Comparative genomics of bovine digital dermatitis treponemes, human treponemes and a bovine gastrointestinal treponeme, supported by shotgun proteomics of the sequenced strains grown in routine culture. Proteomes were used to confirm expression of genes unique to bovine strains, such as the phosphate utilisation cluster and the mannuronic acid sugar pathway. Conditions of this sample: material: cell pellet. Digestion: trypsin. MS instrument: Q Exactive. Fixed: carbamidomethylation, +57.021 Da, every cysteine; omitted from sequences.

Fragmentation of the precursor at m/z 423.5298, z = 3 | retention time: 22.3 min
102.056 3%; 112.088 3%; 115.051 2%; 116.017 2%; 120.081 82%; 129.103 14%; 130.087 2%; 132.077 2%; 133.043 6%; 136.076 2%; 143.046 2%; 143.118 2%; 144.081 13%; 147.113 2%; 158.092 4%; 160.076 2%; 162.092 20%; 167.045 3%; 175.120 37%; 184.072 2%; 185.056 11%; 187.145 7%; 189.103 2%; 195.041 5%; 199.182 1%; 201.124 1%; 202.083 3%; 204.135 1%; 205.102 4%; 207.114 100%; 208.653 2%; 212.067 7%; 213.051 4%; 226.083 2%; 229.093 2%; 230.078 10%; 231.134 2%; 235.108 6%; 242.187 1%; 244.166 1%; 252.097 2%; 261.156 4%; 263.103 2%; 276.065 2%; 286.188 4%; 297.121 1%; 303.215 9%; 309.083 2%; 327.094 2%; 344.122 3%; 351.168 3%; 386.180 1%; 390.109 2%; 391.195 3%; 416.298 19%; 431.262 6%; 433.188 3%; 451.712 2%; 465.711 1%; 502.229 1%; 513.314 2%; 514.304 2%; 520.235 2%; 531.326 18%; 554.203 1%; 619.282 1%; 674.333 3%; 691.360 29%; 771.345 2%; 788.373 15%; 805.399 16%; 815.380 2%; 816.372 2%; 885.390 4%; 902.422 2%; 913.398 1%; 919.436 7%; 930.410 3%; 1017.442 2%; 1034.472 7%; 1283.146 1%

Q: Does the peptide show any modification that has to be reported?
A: No, nothing to report.

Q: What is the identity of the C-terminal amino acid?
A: R, that is, arginine.

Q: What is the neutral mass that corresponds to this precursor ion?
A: 1267.568 Da, the result of (m/z minus 1.00728) times 3.

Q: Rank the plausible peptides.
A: SFDNNCDLKR (confidence 99%)

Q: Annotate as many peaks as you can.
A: y1 (175.12), y2 (303.22), y3 (416.30), y3++ (208.65), y4 (531.33), y5 (691.36), y6 (805.40), y7 (919.44), y8 (1034.47), b2 (235.11), y1-NH3 (158.09), y2-NH3 (286.19), y4-H2O (513.31), y4-NH3 (514.30), y5-NH3 (674.33), y6-NH3 (788.37), y7-NH3 (902.42), y7-NH3++ (451.71), y8-NH3 (1017.44), a2 (207.11), int(DN-CO) (202.08), int(NN) (229.09), int(DN) (230.08), int(LK) (242.19), int(FD) (263.10), int(CD) (276.07), int(DNN) (344.12), int(NCD) (390.11), imm(R-NH3) (112.09), imm(F) (120.08), imm(C(cam)) (133.04)